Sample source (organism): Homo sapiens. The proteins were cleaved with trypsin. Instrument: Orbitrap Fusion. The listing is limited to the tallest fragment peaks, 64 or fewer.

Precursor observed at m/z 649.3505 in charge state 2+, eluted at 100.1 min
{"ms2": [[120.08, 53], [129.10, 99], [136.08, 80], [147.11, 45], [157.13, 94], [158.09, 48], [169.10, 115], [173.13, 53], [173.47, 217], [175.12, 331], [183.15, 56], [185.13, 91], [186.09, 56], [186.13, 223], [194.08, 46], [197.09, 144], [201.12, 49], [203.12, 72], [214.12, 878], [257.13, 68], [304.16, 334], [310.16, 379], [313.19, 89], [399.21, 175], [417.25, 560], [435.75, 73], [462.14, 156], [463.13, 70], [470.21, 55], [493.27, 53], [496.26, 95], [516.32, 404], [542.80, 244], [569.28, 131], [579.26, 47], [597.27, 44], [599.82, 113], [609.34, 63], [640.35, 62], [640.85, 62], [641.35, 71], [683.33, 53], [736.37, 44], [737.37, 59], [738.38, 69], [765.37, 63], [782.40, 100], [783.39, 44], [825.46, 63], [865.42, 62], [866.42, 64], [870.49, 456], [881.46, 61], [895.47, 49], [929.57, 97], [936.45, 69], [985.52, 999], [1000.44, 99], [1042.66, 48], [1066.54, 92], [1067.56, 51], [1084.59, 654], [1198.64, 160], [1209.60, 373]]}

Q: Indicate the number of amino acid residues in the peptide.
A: Residues: 9.

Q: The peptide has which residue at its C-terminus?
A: Residue: arginine (R).

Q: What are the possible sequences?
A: VNVDK(bio)VLER
Assignment confidence: fairly high, 90%
Could also be: none close

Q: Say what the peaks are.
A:
175.12  y(1)
304.16  y(2)
417.25  y(3)
516.32  y(4)
870.49  y(5)
435.75  y(5)++
985.52  y(6)
493.27  y(6)++
1084.59  y(7)
542.80  y(7)++
1198.64  y(8)
599.82  y(8)++
214.12  b(2)
313.19  b(3)
782.40  b(5)
881.46  b(6)
158.09  y(1)-NH3
1067.56  y(7)-NH3
197.09  b(2)-NH3
186.13  a(2)
640.35  prec-H2O++
640.85  prec-NH3++
470.21  internal DK(bio)
569.28  internal VDK(bio)
683.33  internal NVDK(bio)
641.35  prec-NH3++ 13C

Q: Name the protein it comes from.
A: Vesicle-associated membrane protein 1 (VAMP1, P23763), residues 50 to 58; number of other genes with the same peptide: 2.

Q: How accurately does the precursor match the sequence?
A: The calculated m/z comes out at 649.3503, for an error of +0.3 ppm.

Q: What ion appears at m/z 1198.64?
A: Identity of m/z 1198.64: y(8) - the last 8 residues (NVDKVLER), charge 1+.

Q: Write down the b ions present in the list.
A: b2, b3, b5 and b6.